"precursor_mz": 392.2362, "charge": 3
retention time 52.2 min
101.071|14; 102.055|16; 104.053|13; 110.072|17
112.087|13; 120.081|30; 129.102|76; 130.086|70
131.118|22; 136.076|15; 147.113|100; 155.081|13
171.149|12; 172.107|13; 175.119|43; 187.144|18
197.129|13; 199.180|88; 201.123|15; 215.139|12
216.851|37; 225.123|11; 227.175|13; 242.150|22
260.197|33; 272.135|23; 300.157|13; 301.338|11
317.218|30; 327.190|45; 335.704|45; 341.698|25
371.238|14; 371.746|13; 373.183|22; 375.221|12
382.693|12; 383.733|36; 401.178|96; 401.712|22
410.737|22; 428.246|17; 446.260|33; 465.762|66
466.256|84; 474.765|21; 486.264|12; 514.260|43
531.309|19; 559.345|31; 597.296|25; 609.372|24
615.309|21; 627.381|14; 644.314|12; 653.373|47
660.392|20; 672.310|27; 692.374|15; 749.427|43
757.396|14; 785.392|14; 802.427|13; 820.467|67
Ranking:
  LLQAGFRELK: 99%
Modifications: none
Molecular formula: C54H91N15O14
Calculated monoisotopic mass: 1173.6870 Da
Explained intensity: 43%
Annotation:
101.071	imm. Q
102.055	imm. E
112.087	imm. R-NH3
120.081	imm. F
129.102	y1-H2O
130.086	y1-NH3
147.113	y1
199.180	a2
227.175	b2
260.197	y2
375.221	y6²⁺
410.737	y7²⁺
465.762	y8-H2O²⁺
466.256	y8-NH3²⁺
474.765	y8²⁺
531.309	y9²⁺
749.427	y6
820.467	y7
Another precursor seems to contribute: RDELTLEGIK (3+), giving b2 272.135, y3 317.218, b3 401.178, y4 446.260, b4 514.260, y5 559.345, b5 615.309, y6 660.392

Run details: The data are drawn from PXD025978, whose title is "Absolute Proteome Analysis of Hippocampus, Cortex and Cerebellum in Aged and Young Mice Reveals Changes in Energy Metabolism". The sample is from Mus musculus. Sample details: strain: C57BL/10J; extract: SDS lysate, MED FASP LysC and trypsin digest. Proteins were subjected to digestion with trypsin. The spectra come from Q Exactive HF, and fragmentation was by HCD.